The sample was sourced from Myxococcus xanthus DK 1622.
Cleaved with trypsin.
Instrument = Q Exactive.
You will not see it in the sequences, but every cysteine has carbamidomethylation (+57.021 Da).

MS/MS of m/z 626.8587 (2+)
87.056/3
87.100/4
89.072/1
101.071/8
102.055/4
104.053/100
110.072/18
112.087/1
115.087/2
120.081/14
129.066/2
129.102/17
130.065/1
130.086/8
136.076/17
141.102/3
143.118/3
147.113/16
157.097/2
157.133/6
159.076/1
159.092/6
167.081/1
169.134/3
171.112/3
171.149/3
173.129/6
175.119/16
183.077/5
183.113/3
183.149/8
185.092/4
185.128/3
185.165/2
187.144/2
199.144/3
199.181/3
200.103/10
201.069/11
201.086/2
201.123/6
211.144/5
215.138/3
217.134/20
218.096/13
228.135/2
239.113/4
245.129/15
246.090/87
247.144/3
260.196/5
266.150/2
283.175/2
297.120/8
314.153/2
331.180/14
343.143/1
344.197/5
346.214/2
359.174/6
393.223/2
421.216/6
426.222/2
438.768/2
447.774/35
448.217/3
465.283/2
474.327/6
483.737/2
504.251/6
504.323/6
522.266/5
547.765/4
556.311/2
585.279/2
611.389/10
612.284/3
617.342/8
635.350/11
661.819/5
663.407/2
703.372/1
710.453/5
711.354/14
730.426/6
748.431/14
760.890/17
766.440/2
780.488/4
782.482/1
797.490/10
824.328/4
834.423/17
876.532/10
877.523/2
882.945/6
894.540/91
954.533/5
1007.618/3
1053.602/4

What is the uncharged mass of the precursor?
(m/z − 1.00728) × 2 = 1251.703 Da.

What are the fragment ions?
147.113: y1 +K
260.196: y2 +L
474.327: y4 +TL
611.389: y5 +H
710.453: y6 +V
797.490: y7 +S
894.540: y8 +P
447.774: y8^2
1007.618: y9 +L
504.323: y9^2
246.090: b3 +GGM
359.174: b4 +L
129.102: y1-H2O
130.086: y1-NH3
876.532: y8-H2O
877.523: y8-NH3
438.768: y8-H2O^2
87.056: a2
218.096: a3
331.180: a4
157.097: internal-PS-CO
167.081: internal-PS-H2O
183.149: internal-LP-CO
185.092: internal-PS
187.144: internal-TL-CO
211.144: internal-LP
215.138: internal-TL
239.113: internal-HT
421.216: internal-PSVH
465.283: internal-HTLL
522.266: internal-PSVHT
635.350: internal-PSVHTL
104.053: immonium M
110.072: immonium H

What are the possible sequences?
GGMLPSVHTLLK [high, 99%]

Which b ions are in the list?
b3 and b4.

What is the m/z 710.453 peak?
m/z 710.453: y6, the last 6 residues (VHTLLK), charge 1+.

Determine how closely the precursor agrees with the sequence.
By calculation the m/z is 626.8577, which means an error of +1.5 ppm.

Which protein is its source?
DNA-binding protein (MXAN_0228, Q1DFR3), residues 44 to 55.